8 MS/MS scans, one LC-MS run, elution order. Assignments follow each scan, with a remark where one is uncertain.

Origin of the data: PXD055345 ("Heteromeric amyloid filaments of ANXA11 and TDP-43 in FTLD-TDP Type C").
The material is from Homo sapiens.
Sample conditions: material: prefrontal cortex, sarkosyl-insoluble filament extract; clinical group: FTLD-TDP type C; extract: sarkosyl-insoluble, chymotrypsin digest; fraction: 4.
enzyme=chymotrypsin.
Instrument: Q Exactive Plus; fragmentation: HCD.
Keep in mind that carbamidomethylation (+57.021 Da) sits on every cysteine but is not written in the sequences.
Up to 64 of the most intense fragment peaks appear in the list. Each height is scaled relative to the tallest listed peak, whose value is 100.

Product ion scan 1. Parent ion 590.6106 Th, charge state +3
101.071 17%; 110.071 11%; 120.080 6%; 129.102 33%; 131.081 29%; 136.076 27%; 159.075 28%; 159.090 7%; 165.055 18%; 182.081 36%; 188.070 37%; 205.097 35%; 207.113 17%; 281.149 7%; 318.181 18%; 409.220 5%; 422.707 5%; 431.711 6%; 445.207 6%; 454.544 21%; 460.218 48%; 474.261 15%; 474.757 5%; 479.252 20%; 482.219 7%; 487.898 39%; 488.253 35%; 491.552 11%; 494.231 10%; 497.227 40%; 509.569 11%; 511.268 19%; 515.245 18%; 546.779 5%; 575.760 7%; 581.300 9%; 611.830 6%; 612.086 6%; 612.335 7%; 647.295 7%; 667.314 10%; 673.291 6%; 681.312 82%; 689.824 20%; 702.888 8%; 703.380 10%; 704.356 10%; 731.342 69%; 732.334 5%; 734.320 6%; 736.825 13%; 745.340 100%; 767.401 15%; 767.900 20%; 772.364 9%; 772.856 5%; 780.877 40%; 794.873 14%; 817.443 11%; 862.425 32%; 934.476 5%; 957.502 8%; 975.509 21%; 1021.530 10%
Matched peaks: 182.081 [y1 +Y], 281.149 [y2 +V], 494.231 [b7^2], 575.760 [b8^2 +Y], 681.312 [b10^2 +PN], 745.340 [b11^2 +Q], 794.873 [b12^2 +V], 736.825 [b11-NH3^2], 101.071 [immonium Q], 110.071 [immonium H], 136.076 [immonium Y]
Candidate: YRENMHRYPNQVY
Estimated confidence: highly likely
Error: -0.2 ppm | Backbone bonds with an ion: 5 of 12 | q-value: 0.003

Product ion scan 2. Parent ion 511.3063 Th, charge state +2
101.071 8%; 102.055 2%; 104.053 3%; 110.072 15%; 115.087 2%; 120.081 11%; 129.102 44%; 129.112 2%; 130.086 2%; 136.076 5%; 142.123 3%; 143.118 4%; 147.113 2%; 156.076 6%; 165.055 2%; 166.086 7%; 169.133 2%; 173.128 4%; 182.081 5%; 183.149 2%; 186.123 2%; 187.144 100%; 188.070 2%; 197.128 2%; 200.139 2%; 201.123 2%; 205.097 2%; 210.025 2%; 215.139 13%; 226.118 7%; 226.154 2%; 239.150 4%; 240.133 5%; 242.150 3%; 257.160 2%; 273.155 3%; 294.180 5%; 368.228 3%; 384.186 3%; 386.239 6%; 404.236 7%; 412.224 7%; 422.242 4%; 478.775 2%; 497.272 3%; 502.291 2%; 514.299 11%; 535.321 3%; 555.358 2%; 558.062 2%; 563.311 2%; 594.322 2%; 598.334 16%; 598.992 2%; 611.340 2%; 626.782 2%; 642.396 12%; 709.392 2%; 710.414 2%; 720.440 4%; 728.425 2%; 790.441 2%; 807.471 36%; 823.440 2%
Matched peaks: 166.086 [y1 +F], 294.180 [y2 +K], 422.242 [y3 +Q], 535.321 [y4 +I], 720.440 [y6 +GK], 807.471 [y7 +S], 404.236 [y7^2], 215.139 [b2 +TI], 728.425 [b7], 790.441 [y7-NH3], 197.128 [b2-H2O], 710.414 [b7-H2O], 187.144 [a2], 502.291 [prec-H2O^2], 173.128 [int(IS-CO)], 186.123 [int(GK)], 201.123 [int(IS)], 242.150 [int(IQ)], 257.160 [int(QK)], 273.155 [int(SGK)], 386.239 [int(ISGK)], 101.071 [immonium Q], 120.081 [immonium F]
Candidate: TISGKIQKF
Estimated confidence: highly likely
Error: +1.2 ppm | Backbone bonds with an ion: 6 of 8 | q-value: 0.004

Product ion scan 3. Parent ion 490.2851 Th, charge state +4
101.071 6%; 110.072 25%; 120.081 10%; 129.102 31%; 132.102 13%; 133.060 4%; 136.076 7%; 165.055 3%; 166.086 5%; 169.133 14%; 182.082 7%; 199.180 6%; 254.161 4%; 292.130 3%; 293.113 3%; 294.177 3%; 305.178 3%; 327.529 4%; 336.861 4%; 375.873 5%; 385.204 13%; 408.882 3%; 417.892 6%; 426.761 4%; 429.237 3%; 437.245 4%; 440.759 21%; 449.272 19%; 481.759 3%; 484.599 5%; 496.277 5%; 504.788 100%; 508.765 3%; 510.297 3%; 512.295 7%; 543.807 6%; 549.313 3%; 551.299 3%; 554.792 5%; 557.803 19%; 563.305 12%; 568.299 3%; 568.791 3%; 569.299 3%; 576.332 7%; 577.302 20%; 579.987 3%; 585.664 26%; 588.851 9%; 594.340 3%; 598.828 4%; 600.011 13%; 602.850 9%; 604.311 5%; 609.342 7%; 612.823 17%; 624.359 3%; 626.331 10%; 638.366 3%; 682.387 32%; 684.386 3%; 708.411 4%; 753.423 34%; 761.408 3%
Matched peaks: no assignments
Candidate: none found

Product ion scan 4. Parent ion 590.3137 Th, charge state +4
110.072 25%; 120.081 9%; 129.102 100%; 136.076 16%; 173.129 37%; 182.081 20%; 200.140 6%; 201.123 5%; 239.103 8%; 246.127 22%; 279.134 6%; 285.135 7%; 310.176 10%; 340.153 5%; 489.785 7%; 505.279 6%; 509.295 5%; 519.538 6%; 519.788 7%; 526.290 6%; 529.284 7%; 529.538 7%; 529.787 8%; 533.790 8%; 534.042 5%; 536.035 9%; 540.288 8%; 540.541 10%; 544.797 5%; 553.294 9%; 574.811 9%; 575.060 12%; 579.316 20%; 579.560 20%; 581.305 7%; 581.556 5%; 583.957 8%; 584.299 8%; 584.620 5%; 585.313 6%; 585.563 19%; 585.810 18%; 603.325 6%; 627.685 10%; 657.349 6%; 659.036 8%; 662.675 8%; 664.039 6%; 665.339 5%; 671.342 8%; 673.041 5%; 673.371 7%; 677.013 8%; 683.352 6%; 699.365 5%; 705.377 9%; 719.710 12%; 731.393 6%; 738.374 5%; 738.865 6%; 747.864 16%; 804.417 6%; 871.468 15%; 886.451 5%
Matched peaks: no assignments
Candidate: unknown

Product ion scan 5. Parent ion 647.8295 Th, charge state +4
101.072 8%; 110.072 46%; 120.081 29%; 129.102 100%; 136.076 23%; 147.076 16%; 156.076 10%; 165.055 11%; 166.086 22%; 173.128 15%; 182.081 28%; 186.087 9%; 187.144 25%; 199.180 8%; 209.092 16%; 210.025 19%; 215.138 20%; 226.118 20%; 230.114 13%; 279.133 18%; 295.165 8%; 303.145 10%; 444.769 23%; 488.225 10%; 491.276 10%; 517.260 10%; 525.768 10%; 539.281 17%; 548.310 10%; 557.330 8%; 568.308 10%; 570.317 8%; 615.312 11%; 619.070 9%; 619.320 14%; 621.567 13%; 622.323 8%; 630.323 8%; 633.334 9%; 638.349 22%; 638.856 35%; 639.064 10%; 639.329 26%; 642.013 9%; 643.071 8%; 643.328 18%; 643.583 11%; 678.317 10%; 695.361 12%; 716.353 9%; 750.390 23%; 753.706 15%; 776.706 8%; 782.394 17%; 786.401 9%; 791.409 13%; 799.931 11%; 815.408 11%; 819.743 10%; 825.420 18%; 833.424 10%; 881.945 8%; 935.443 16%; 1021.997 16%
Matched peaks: no assignments
Candidate: unknown

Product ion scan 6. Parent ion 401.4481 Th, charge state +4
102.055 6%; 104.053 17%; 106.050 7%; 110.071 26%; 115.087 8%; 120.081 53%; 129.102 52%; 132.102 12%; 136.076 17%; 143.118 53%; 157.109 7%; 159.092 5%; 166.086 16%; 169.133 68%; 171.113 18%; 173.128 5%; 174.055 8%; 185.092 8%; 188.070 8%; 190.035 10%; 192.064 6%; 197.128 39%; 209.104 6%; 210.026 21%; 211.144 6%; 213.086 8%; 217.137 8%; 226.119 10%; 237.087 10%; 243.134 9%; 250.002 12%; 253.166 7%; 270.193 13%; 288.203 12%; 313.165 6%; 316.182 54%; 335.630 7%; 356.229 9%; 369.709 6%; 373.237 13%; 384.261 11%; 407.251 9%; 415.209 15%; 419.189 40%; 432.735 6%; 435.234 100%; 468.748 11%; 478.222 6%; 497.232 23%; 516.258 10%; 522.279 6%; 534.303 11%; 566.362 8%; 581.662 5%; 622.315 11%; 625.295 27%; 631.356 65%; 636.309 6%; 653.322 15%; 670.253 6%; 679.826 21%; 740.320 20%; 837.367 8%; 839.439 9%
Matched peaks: no assignments
Candidate: no peptide assigned

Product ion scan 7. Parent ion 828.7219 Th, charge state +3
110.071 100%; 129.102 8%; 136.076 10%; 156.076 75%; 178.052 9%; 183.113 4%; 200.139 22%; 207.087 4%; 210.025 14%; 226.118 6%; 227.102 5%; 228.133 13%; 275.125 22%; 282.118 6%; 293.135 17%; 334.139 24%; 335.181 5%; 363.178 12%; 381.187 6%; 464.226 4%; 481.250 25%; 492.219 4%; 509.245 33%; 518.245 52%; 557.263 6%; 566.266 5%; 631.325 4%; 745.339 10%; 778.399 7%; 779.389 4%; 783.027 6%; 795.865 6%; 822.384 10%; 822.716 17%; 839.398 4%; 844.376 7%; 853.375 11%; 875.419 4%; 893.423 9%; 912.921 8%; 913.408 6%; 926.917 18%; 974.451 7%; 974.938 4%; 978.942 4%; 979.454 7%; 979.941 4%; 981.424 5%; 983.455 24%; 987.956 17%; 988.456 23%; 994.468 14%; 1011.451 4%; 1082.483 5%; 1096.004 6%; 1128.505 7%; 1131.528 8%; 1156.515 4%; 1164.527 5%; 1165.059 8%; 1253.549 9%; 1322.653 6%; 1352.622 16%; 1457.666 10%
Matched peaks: no assignments
Candidate: not identified

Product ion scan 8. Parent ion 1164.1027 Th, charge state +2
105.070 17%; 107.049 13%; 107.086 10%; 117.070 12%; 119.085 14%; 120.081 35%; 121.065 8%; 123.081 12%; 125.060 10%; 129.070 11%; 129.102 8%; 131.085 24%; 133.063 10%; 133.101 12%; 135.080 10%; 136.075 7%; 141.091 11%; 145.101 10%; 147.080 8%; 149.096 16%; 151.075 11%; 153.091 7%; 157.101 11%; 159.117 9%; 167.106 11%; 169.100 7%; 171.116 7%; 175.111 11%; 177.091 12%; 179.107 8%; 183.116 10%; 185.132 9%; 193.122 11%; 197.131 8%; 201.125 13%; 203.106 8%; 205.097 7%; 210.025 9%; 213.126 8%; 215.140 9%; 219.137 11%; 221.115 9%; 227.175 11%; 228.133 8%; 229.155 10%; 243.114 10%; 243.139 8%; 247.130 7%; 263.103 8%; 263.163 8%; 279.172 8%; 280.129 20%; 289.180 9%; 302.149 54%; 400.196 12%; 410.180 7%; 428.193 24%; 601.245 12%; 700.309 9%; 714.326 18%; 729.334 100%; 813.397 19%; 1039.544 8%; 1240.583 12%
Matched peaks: no assignments
Candidate: no reliable match